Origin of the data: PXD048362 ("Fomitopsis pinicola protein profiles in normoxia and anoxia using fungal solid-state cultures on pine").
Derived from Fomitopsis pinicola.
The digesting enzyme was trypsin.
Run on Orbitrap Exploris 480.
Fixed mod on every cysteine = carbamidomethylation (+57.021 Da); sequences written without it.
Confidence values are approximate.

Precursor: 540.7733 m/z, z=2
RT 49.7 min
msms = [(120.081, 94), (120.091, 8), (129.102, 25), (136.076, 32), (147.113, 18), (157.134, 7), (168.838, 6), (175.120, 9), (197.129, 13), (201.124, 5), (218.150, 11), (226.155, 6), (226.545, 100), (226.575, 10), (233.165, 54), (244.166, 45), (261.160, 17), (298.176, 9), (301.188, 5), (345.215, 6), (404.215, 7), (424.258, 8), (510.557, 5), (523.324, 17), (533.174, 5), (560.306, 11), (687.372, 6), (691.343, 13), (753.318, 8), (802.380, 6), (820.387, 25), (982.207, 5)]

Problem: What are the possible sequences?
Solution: FLEMGVADAK, firm, 99%

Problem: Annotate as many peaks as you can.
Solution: 120.08 -> F immonium | 129.10 -> y1-H2O | 147.11 -> y1 | 201.12 -> y2-NH3 | 218.15 -> y2 | 233.17 -> a2 | 261.16 -> b2 | 404.22 -> y4 | 560.31 -> y6 | 691.34 -> y7 | 802.38 -> y8-H2O | 820.39 -> y8